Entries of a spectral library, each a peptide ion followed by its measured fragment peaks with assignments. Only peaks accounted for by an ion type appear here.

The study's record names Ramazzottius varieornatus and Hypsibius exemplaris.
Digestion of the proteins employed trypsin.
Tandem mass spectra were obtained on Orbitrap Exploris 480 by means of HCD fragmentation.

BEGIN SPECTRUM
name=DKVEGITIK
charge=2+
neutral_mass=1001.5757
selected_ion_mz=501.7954
| m/z | Height | label |
| :-: | :-: | :-: |
| 129.102 | 1000 | y1-H2O |
| 130.086 | 165 | y1-NH3 |
| 147.113 | 321 | y1 |
| 187.144 | 43 | internal IT-CO |
| 215.140 | 20 | internal IT |
| 226.119 | 447 | b2-H2O |
| 227.099 | 46 | b2-NH3 |
| 229.118 | 17 | internal VE |
| 242.186 | 17 | y2-H2O |
| 244.129 | 330 | b2 |
| 254.150 | 20 | internal GIT-H2O |
| 260.197 | 102 | y2 |
| 272.160 | 37 | internal GIT |
| 286.140 | 40 | internal VEG |
| 300.156 | 19 | internal EGI |
| 315.203 | 39 | a3 |
| 325.188 | 107 | b3-H2O |
| 326.172 | 31 | b3-NH3 |
| 343.197 | 207 | b3 |
| 361.245 | 170 | y3 |
| 371.228 | 23 | y7-H2O 2+ |
| 401.204 | 44 | internal EGIT |
| 435.771 | 89 | y8-NH3 2+ |
| 444.284 | 195 | y8 2+ |
| 472.238 | 44 | b4 |
| 474.331 | 19 | y4 |
| 492.789 | 99 | precursor-H2O 2+ |
| 529.260 | 30 | b5 |
| 531.351 | 240 | y5 |
| 660.393 | 551 | y6 |
| 725.381 | 70 | b7-H2O |
| 741.449 | 26 | y7-H2O |
| 743.396 | 58 | b7 |
| 759.462 | 817 | y7 |
| 838.464 | 29 | b8-H2O |
| 856.476 | 31 | b8 |
END SPECTRUM
Confidence in the match: 99%

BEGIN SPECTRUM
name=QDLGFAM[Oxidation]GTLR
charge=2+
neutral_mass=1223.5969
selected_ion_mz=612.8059
| m/z | Height | label |
| :-: | :-: | :-: |
| 175.118 | 181 | y1 |
| 226.083 | 349 | b2-H2O |
| 227.067 | 225 | b2-NH3 |
| 244.093 | 723 | b2 |
| 332.677 | 110 | y6 2+ |
| 340.152 | 333 | b3-NH3 |
| 357.176 | 199 | b3 |
| 396.185 | 102 | b4-H2O |
| 397.173 | 325 | b4-NH3 |
| 446.272 | 464 | y4 |
| 529.310 | 226 | y5-CH4SO |
| 544.246 | 141 | b5-NH3 |
| 593.309 | 391 | y5 |
| 600.347 | 459 | y6-CH4SO |
| 603.799 | 633 | precursor-H2O 2+ |
| 664.345 | 1000 | y6 |
| 747.415 | 186 | y7-CH4SO |
| 804.441 | 650 | y8-CH4SO |
| 811.417 | 357 | y7 |
| 868.437 | 762 | y8 |
| 917.525 | 388 | y9-CH4SO |
| 981.527 | 491 | y9 |
END SPECTRUM
Confidence in the match: 99%

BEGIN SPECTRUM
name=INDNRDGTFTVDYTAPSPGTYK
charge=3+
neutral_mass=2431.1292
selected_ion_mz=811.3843
| m/z | Height | label |
| :-: | :-: | :-: |
| 173.128 | 70 | internal TV-CO |
| 201.123 | 67 | internal TV |
| 316.150 | 113 | internal TVD |
| 375.193 | 96 | y7 2+ |
| 517.234 | 76 | b9 2+ |
| 558.757 | 142 | b10-H2O 2+ |
| 559.254 | 158 | b10-NH3 2+ |
| 565.299 | 637 | y5 |
| 567.759 | 90 | b10 2+ |
| 608.290 | 48 | b11-H2O 2+ |
| 613.305 | 52 | b5 |
| 634.319 | 71 | y6-H2O |
| 652.335 | 106 | y6 |
| 674.809 | 73 | b12 2+ |
| 731.378 | 87 | y7-H2O |
| 749.384 | 1000 | y7 |
| 820.425 | 382 | y8 |
| 886.396 | 177 | b8 |
| 921.466 | 415 | y9 |
| 1033.467 | 234 | b9 |
| 1084.529 | 180 | y10 |
| 1116.509 | 145 | b10-H2O |
| 1117.489 | 56 | b10-NH3 |
| 1134.518 | 150 | b10 |
| 1199.554 | 238 | y11 |
| 1233.571 | 85 | b11 |
| 1348.621 | 301 | b12 |
END SPECTRUM
Confidence in the match: 99%

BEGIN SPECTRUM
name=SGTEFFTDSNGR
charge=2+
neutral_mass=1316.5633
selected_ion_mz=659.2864
| m/z | Height | label |
| :-: | :-: | :-: |
| 213.086 | 130 | internal TE-H2O |
| 218.113 | 92 | a3 |
| 228.098 | 228 | b3-H2O |
| 231.098 | 83 | internal TE |
| 246.109 | 170 | b3 |
| 357.141 | 219 | b4-H2O |
| 375.153 | 135 | b4 |
| 433.218 | 229 | y4 |
| 504.210 | 131 | b5-H2O |
| 548.245 | 250 | y5 |
| 649.290 | 690 | y6 |
| 650.285 | 88 | precursor-H2O 2+ |
| 796.360 | 1000 | y7 |
| 943.428 | 873 | y8 |
| 1054.462 | 80 | y9-H2O |
| 1072.468 | 199 | y9 |
END SPECTRUM
Confidence in the match: 90%

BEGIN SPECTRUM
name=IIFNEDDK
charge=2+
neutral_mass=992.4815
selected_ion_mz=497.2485
| m/z | Height | label |
| :-: | :-: | :-: |
| 120.081 | 122 | imm. F |
| 129.102 | 90 | y1-H2O |
| 130.087 | 27 | y1-NH3 |
| 147.112 | 77 | y1 |
| 199.181 | 823 | a2 |
| 226.083 | 23 | internal NE-H2O |
| 227.176 | 184 | b2 |
| 233.164 | 29 | internal IF-CO |
| 244.093 | 71 | internal NE |
| 261.159 | 17 | internal IF |
| 360.103 | 15 | internal EDD |
| 377.167 | 109 | y3 |
| 391.163 | 20 | internal FNE |
| 474.149 | 33 | internal NEDD |
| 488.200 | 52 | y4-H2O |
| 506.206 | 137 | y4 |
| 603.226 | 63 | y5-NH3 |
| 620.252 | 182 | y5 |
| 749.311 | 31 | y6-H2O |
| 767.321 | 1000 | y6 |
| 880.405 | 228 | y7 |
END SPECTRUM
Confidence in the match: 99%